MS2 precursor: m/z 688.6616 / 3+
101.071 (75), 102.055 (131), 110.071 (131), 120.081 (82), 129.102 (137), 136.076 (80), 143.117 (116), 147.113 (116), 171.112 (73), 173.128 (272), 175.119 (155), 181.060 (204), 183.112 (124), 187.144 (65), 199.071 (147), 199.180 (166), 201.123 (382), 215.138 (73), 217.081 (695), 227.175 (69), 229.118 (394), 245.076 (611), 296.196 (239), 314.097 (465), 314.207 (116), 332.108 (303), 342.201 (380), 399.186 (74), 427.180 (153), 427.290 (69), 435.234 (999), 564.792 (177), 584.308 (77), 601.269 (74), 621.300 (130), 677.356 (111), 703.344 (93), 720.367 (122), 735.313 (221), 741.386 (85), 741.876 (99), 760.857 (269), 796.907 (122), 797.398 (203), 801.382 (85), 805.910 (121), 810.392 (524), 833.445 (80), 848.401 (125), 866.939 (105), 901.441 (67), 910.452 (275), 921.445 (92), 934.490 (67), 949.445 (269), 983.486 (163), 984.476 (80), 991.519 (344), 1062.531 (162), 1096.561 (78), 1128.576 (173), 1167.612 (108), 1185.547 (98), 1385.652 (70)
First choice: DESIVDNYHGTLVADPYR (confident)
Mods: none
Chemical formula: C90H134N24O32
Theoretical neutral mass: 2062.9596 Da
Precursor mass error: +1.6 ppm
Matched intensity: 64%
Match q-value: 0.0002
Measured neutral mass: 2062.963 Da
Stretches of unproven order: D1-E2, N7-Y8, A14-D15, P16-Y17
Interpreted peaks:
101.071 75 unknown
102.055 131 imm. E
110.071 131 imm. H
120.081 82 unknown
129.102 137 unknown
136.076 80 imm. Y
143.117 116 int(VA-CO)
147.113 116 unknown
171.112 73 int(VA)
173.128 272 int(SI-CO)
175.119 155 y1
181.060 204 unknown
183.112 124 int(SI-H2O)
187.144 65 int(TL-CO)
199.071 147 unknown
199.180 166 unknown
201.123 382 int(SI)
215.138 73 int(TL)
217.081 695 a2
227.175 69 unknown
229.118 394 unknown
245.076 611 b2
296.196 239 int(TLV-H2O)
314.097 465 b3-H2O
314.207 116 int(TLV)
332.108 303 b3
342.201 380 unknown
399.186 74 unknown
427.180 153 b4-H2O
427.290 69 unknown
435.234 999 y3
564.792 177 y10++
584.308 77 unknown
601.269 74 unknown
621.300 130 y5
677.356 111 unknown
703.344 93 y12++
720.367 122 y6
735.313 221 unknown
741.386 85 unknown
741.876 99 unknown
760.857 269 y13++
796.907 122 unknown
797.398 203 unknown
801.382 85 y14-H2O++
805.910 121 unknown
810.392 524 y14++
833.445 80 y7
848.401 125 unknown
866.939 105 y15++
901.441 67 y16-H2O++
910.452 275 y16++
921.445 92 unknown
934.490 67 y8
949.445 269 unknown
983.486 163 unknown
984.476 80 unknown
991.519 344 y9
1062.531 162 unknown
1096.561 78 unknown
1128.576 173 y10
1167.612 108 unknown
1185.547 98 unknown
1385.652 70 unknown
Probably mixed in: IDLIQESVAINQHESIQK, 3+, precursor 689.04. Ions: y1 at 147.113 | b2 at 229.118 | b3 at 342.201 | y6 at 741.386 | y8 at 983.486 | y10 at 1167.612

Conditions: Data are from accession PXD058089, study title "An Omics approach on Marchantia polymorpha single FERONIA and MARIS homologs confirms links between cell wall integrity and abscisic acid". The specimen is from Marchantia polymorpha. Sample conditions: run type: fraction series; material: thallus with rhizoids; pooled conditions: Tak-1, Tak-2, Mpfer-1, Mpmri-1; extract: strong cation exchange fractionation; fraction: SCX fraction 6. Proteins were proteolysed with trypsin. MS instrument: Q Exactive Plus | fragmentation: HCD.